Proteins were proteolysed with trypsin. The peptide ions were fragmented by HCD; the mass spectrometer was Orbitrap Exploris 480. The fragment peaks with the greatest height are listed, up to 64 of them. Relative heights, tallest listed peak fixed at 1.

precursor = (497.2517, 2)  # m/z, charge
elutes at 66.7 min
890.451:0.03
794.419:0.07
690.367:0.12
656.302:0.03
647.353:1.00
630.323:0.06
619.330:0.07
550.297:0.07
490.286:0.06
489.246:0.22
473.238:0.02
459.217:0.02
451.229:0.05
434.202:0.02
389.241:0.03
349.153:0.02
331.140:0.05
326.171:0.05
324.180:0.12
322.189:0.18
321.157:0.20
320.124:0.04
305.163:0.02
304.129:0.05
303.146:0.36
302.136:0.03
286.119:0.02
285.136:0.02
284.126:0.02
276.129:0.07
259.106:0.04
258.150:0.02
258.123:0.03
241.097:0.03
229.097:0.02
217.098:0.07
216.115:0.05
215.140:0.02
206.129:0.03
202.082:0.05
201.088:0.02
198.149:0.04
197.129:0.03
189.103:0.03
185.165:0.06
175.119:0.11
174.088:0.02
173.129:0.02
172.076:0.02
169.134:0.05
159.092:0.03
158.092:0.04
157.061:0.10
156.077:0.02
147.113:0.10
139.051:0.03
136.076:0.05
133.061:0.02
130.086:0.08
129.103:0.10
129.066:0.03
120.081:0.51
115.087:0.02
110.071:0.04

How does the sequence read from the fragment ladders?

A precursor at m/z 497.2517 with charge 2+ means a neutral mass of 992.489 Da.

y ions: C-terminus first, starting mass water plus a proton (19.018):
y1 147.113: +128.095 = K
y3 389.241: +242.128 = a gap (could be E + L/I, or K + N, in either order)
y4 490.286: +101.045 = T
y5 619.330: +129.044 = E
y6 690.367: +71.037 = A
Whole peptide (MH+) minus the last y ion: 303.13 = a gap (could be M(+15.99) + R, in either order)

b ladder (N-terminus first), start = proton (1.007):
b1 157.061: +156.054 = N with the terminal +42.01
b2 304.129: +147.068 = F

From these steps alone: [Acetyl]-NFAET<gap 242.128>K.

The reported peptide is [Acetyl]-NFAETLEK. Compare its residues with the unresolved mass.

The gap of 242.128 is LE, calculated 242.127.
Whole peptide: calculated 992.481 Da, measured 992.489.

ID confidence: 90%
Ions assigned: F immonium = 120.081, a1 = 129.066, y1-18 = 129.103, y1-17 = 130.086, y1 = 147.113, b1 = 157.061, int(AET-18) = 284.126, b2-18 = 286.119, int(AET) = 302.136, b2 = 304.129, y3 = 389.241, y4 = 490.286, y5 = 619.330, y6 = 690.367